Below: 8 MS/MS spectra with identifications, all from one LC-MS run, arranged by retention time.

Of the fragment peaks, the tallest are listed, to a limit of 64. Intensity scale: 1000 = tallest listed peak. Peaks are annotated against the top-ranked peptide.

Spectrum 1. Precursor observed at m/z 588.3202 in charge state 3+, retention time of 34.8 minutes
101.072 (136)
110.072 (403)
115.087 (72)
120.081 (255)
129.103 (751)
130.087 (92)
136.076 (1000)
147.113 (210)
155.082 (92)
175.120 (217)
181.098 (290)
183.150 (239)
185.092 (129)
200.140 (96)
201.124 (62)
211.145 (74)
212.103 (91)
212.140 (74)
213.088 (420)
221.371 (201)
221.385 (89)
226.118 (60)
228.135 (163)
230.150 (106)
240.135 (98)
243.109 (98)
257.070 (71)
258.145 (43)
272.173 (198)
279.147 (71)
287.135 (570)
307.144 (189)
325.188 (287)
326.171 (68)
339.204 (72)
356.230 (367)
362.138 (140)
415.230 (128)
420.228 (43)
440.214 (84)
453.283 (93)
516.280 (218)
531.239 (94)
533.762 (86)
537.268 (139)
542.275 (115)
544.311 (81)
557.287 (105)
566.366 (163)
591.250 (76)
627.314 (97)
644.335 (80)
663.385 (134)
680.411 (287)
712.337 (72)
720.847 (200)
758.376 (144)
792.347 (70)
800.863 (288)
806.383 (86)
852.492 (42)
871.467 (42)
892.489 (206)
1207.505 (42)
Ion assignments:
- y3 +PGN, 287.135
- y4 +K, 415.230
- y5 +T, 516.280
- y6 +Q, 644.335
- y7 +N, 758.376
- y8 +L, 871.467
- y10^2 +PD, 542.275
- b3 +KQV, 356.230
- b4 +P, 453.283
- b5 +L, 566.366
- b6 +N, 680.411
- b8 +PD, 892.489
- y6-NH3, 627.314
- y10-NH3^2, 533.762
- b2-NH3, 240.135
- b3-NH3, 339.204
- b6-NH3, 663.385
- internal QVP, 325.188
- internal PDL, 326.171
- internal LNPD, 440.214
- internal PLNPD, 537.268
- Imm-Q, 101.072
Putative peptide: KQVPLNPDLNQTKPGN (confident, 99%)
Organism: Homo sapiens; Precursor neutral mass: 1761.939 Da

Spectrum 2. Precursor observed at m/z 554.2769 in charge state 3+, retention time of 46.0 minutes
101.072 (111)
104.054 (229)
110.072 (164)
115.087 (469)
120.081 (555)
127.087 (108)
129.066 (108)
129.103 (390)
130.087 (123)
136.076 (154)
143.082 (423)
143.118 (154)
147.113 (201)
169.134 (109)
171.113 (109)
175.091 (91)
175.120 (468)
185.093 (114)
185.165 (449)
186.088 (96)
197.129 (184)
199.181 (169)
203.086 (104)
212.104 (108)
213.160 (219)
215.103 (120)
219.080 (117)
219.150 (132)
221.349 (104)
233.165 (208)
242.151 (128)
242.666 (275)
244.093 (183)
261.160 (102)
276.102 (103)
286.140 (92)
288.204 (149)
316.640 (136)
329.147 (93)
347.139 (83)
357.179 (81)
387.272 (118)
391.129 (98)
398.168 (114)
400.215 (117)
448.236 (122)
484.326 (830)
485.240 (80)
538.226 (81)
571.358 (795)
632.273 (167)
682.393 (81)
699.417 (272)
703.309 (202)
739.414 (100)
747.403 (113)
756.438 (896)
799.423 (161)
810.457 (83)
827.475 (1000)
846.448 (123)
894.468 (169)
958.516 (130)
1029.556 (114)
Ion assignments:
- y1 +R, 175.120
- y2 +L, 288.204
- y3 +V, 387.272
- y4 +P, 484.326
- y4^2, 242.666
- y5 +S, 571.358
- y6 +Q, 699.417
- y7 +G, 756.438
- y8 +A, 827.475
- y9 +M, 958.516
- y10 +A, 1029.556
- b2 +AA, 143.082
- b3 +V, 242.151
- b4 +D, 357.179
- b6 +AG, 485.240
- b7 +M(+15.99), 632.273
- b8 +A, 703.309
- y6-NH3, 682.393
- y7-NH3, 739.414
- a2, 115.087
- internal AG, 129.066
- internal AV-CO, 143.118
- internal PV-CO, 169.134
- internal AV, 171.113
- internal AM-CO, 175.091
- internal SP, 185.093
- internal VL-CO, 185.165
- internal GQ, 186.088
- internal PV, 197.129
- internal AM, 203.086
- internal VL, 213.160
- internal VD, 215.103
- internal M(+15.99)A, 219.080
- internal DAG, 244.093
- internal AGM(+15.99), 276.102
- internal AVD, 286.140
- internal AGM(+15.99)A, 347.139
- internal DAGM(+15.99), 391.129
- Imm-Q, 101.072
- Imm-M, 104.054
Putative peptide: AAVDAGM(+15.99)AMAGQSPVLR (confident, 99%)
Organism: Homo sapiens; Precursor neutral mass: 1659.809 Da

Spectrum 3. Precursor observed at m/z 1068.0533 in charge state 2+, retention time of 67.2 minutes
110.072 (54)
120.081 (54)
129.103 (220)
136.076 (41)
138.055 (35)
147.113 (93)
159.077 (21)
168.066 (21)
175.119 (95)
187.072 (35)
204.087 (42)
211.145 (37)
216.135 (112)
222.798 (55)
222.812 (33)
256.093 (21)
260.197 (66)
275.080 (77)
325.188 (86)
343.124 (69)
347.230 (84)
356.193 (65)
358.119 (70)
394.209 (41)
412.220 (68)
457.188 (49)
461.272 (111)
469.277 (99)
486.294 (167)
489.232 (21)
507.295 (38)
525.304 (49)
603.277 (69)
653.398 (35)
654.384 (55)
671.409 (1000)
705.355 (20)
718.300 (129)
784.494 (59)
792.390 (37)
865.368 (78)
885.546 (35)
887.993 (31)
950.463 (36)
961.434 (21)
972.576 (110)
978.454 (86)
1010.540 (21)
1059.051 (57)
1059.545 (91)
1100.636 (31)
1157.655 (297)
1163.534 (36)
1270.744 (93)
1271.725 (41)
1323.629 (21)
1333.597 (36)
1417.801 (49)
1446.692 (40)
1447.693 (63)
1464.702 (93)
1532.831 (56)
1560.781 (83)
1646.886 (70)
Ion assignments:
- y1 +K, 147.113
- y2 +L, 260.197
- y3 +S, 347.230
- y4 +N, 461.272
- y6 +PL, 671.409
- y7 +I, 784.494
- y8 +T, 885.546
- y9 +S, 972.576
- y10 +Q, 1100.636
- y11 +G, 1157.655
- y12 +I, 1270.744
- y13 +F, 1417.801
- y14 +D, 1532.831
- y15 +N, 1646.886
- y16^2 +K, 887.993
- y19^2 +ASS, 1010.540
- b2 +DA, 187.072
- b5 +SSK, 489.232
- b6 +N, 603.277
- b7 +D, 718.300
- b8 +F, 865.368
- b9 +I, 978.454
- b11 +GQ, 1163.534
- b14 +STI, 1464.702
- y1-H2O, 129.103
- y6-H2O, 653.398
- y6-NH3, 654.384
- b3-H2O, 256.093
- b4-H2O, 343.124
- b9-NH3, 961.434
- b13-H2O, 1333.597
- b14-H2O, 1446.692
- a2, 159.077
- a9, 950.463
- prec-H2O^2, 1059.051
- prec-NH3^2, 1059.545
- internal IP, 211.145
- internal SK, 216.135
- internal PLN, 325.188
- internal PLNS, 412.220
- internal PLNSL, 525.304
- Imm-F, 120.081
- b14-H2O isotope, 1447.693
Putative peptide: DASSKNDFIGQSTIPLNSLK (confident, 99%)
Organism: Homo sapiens; Precursor neutral mass: 2134.092 Da

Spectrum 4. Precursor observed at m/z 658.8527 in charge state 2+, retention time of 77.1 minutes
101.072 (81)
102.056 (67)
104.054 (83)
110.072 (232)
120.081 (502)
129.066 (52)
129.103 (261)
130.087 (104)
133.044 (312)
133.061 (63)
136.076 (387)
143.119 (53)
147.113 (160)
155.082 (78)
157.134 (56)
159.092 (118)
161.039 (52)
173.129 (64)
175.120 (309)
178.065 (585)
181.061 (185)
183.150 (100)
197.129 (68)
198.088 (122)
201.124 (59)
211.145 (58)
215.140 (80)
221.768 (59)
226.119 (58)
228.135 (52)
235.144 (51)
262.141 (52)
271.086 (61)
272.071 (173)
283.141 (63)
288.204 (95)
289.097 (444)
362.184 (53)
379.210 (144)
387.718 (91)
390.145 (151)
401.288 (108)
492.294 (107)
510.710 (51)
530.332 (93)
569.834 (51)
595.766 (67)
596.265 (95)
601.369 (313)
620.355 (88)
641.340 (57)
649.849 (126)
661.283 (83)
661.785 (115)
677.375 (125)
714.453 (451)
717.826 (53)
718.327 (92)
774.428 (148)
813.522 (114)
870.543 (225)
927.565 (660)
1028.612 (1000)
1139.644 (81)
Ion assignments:
- y1 +R, 175.120
- y2 +L, 288.204
- y3 +I, 401.288
- y4 +E, 530.332
- y5 +A, 601.369
- y6 +I, 714.453
- y7 +V, 813.522
- y8 +G, 870.543
- y9 +G, 927.565
- y10 +T, 1028.612
- b2 +C(+57.02)Q, 289.097
- b3 +T, 390.145
- y11-NH3, 1139.644
- y11-H2O^2, 569.834
- b2-H2O, 271.086
- b2-NH3, 272.071
- a1, 133.044
- prec-H2O^2, 649.849
- Imm-Q, 101.072
- Imm-E, 102.056
Putative peptide: C(+57.02)QTGGVIAEILR (confident, 99%)
Organism: Homo sapiens; Precursor neutral mass: 1315.691 Da

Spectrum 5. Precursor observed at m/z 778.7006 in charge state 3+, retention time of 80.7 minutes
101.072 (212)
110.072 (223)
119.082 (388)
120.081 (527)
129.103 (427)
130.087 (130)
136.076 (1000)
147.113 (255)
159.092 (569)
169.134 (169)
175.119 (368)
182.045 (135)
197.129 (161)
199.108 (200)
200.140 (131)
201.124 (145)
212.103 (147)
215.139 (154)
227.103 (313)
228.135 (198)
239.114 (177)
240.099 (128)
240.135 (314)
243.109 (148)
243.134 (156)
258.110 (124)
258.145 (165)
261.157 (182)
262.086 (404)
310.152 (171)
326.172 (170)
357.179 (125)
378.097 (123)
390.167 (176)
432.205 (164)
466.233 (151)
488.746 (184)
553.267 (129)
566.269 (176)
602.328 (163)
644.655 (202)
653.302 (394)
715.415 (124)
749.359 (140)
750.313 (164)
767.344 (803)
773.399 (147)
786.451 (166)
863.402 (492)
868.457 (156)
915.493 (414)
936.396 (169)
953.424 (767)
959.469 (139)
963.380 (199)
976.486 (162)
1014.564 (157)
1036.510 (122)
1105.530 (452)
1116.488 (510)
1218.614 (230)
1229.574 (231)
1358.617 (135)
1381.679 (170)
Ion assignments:
- y1 +R, 175.119
- y4 +YNN, 566.269
- y5 +S, 653.302
- y6 +N, 767.344
- y7 +W, 953.424
- y8 +Y, 1116.488
- y9 +L, 1229.574
- y10 +E, 1358.617
- b2 +TH, 239.114
- b3 +A, 310.152
- b7, 749.359
- b8 +N, 863.402
- b8^2, 432.205
- b9 +I, 976.486
- b9^2, 488.746
- b10 +E, 1105.530
- b10^2, 553.267
- b11 +L, 1218.614
- b12 +Y, 1381.679
- y6-NH3, 750.313
- y7-NH3, 936.396
- b9-NH3, 959.469
- internal NL-CO, 200.140
- internal PN, 212.103
- internal IE-CO, 215.139
- internal NL, 228.135
- internal IE, 243.134
- internal NIE, 357.179
- Imm-H, 110.072
- Imm-Y, 136.076
- Imm-W, 159.092
Putative peptide: THAPNLDNIELYWNSYNNR (confident, 99%)
Organism: Homo sapiens; Precursor neutral mass: 2333.080 Da

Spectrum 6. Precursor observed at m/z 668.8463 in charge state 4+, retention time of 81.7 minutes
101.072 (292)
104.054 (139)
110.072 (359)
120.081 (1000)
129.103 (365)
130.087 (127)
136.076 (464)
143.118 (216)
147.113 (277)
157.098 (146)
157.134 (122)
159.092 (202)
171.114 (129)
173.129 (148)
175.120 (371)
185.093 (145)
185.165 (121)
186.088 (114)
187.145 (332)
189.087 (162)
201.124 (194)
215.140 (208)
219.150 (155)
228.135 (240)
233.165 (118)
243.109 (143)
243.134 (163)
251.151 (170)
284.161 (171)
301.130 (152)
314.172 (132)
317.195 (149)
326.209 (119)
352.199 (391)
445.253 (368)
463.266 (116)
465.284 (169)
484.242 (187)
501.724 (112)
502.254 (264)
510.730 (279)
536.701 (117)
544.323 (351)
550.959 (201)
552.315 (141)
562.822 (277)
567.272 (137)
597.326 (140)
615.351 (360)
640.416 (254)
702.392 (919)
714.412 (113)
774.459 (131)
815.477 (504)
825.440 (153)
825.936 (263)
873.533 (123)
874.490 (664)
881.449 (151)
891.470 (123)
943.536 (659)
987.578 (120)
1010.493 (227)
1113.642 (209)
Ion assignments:
- y1 +R, 175.120
- y3 +AA, 317.195
- y4 +Q, 445.253
- y5 +V, 544.323
- y7 +SA, 702.392
- y8 +L, 815.477
- y9 +Q, 943.536
- y11 +GI, 1113.642
- b2 +TS, 189.087
- b5 +LEA, 502.254
- b7 +IV, 714.412
- y9-H2O^2, 463.266
- b3-H2O, 284.161
- b5-H2O, 484.242
- b6-H2O, 597.326
- b8-NH3, 825.440
- internal LEA, 314.172
- Imm-Q, 101.072
Putative peptide: TSLEAIVQNASSDNQGIQLSAVQAAR picked at isotope +1 (probable, 85%)
Organism: Homo sapiens; Precursor neutral mass: 2671.356 Da (M+1 peak)

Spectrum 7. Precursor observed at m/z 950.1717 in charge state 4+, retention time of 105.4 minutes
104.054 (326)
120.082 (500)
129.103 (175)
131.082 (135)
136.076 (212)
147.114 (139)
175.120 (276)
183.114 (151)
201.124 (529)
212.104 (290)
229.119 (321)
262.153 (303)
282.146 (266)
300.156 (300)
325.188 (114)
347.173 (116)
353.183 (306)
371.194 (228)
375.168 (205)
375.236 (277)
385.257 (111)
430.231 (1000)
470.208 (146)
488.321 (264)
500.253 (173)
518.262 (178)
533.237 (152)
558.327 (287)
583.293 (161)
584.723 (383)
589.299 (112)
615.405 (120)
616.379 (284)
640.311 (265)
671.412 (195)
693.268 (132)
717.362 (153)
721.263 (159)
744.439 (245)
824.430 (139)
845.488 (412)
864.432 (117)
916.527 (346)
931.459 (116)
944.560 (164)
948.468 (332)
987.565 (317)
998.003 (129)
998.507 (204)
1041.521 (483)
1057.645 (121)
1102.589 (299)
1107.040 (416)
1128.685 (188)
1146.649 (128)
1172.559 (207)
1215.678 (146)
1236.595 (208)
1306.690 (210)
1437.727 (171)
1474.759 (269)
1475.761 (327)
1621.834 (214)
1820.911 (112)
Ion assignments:
- y1 +K, 147.114
- y4 +PAD, 430.231
- y5 +K, 558.327
- y6 +L, 671.412
- y10, 1146.649
- y11 +C(+57.02), 1306.690
- y12 +M, 1437.727
- y16^2, 948.468
- y17^2 +V, 998.003
- y18^2 +S, 1041.521
- y19^2 +M, 1107.040
- y20^2 +M, 1172.559
- y22^2 +GA, 1236.595
- b5, 533.237
- b6 +C(+57.02), 693.268
- y1-H2O, 129.103
- a2, 131.082
- internal PNY, 375.168
- internal PNYC(+57.02)GE, 721.263
- Imm-M, 104.054
- Imm-F, 120.082
- Imm-Y, 136.076
- y17^2 isotope, 998.507
Putative peptide: SAPNYC(+57.02)GEFDNAGAMMSVDETLMC(+57.02)SFQILKPADK (probable, 90%)
Organism: Homo sapiens; Precursor neutral mass: 3796.658 Da

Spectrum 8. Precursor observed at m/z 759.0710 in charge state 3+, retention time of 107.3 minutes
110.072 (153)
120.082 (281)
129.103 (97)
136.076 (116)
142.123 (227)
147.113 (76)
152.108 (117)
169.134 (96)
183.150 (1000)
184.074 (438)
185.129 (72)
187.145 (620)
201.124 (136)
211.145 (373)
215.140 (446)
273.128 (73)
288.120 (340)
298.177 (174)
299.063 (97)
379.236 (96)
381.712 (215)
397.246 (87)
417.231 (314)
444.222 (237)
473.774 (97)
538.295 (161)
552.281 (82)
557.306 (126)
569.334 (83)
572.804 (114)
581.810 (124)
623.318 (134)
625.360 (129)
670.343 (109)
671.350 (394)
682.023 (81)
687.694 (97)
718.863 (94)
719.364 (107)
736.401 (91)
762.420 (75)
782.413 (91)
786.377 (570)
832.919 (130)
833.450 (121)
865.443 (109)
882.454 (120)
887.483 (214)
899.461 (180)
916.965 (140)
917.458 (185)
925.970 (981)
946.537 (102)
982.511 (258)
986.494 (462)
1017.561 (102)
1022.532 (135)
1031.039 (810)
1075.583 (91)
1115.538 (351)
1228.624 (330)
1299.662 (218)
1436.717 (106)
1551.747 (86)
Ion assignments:
- y3 +PGD, 288.120
- y4 +R, 444.222
- y5 +L, 557.306
- y6 +N, 671.350
- y7 +D, 786.377
- y8 +L, 899.461
- y9 +S, 986.494
- y10 +E, 1115.538
- y11 +L, 1228.624
- y12 +A, 1299.662
- y13 +H, 1436.717
- y13^2, 718.863
- y14 +D, 1551.747
- y15^2 +L, 832.919
- y16^2 +V, 882.454
- y17^2 +S, 925.970
- y18^2 +I, 982.511
- y19^2 +P, 1031.039
- y19^3, 687.694
- b2 +LT, 215.140
- y17-H2O^2, 916.965
- y17-NH3^2, 917.458
- y19-NH3^2, 1022.532
- a2, 187.145
- internal PI-CO, 183.150
- internal AL, 185.129
- internal IS, 201.124
- internal PI, 211.145
- internal PIS, 298.177
- internal PISV, 397.246
- internal PISVLD, 625.360
- Imm-H, 110.072
- y13^2 isotope, 719.364
Putative peptide: LTPISVLDHALESLDNLRPGD (confident, 99%)
Organism: Homo sapiens; Precursor neutral mass: 2274.191 Da

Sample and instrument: The sample was prepared from Homo sapiens. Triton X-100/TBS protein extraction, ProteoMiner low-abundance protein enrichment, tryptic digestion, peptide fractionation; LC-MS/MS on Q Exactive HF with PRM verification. Sample details: material: bladder tissue; method: LC-MS/MS, Q Exactive HF. Acquired with HCD fragmentation.